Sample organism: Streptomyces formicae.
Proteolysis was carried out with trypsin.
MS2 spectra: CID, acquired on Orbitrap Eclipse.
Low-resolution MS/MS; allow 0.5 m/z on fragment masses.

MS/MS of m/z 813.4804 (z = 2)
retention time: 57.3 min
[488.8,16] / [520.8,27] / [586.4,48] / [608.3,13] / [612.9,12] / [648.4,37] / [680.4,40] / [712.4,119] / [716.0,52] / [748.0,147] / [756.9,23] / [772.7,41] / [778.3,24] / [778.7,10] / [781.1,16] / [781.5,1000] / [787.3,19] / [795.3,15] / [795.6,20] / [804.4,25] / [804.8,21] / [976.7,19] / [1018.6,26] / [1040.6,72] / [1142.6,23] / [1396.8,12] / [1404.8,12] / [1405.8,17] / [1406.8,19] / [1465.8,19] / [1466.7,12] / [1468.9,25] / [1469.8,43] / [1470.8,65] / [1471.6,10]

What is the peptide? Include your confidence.
1. [+304.2071]-GM[+15.9949]VK[+304.2071]PSAQAL (confidence 0.99)

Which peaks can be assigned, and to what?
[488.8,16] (n/a) / [520.8,27] (n/a) / [586.4,48] (y6) / [608.3,13] (n/a) / [612.9,12] (n/a) / [648.4,37] (b7++) / [680.4,40] (n/a) / [712.4,119] (b8++) / [716.0,52] (n/a) / [748.0,147] (b9++) / [756.9,23] (n/a) / [772.7,41] (n/a) / [778.3,24] (n/a) / [778.7,10] (n/a) / [781.1,16] (n/a) / [781.5,1000] (n/a) / [787.3,19] (n/a) / [795.3,15] (n/a) / [795.6,20] (n/a) / [804.4,25] (parent-H2O++) / [804.8,21] (n/a) / [976.7,19] (n/a) / [1018.6,26] (y7) / [1040.6,72] (b4) / [1142.6,23] (n/a) / [1396.8,12] (n/a) / [1404.8,12] (n/a) / [1405.8,17] (b8-H2O) / [1406.8,19] (n/a) / [1465.8,19] (n/a) / [1466.7,12] (n/a) / [1468.9,25] (n/a) / [1469.8,43] (n/a) / [1470.8,65] (n/a) / [1471.6,10] (n/a)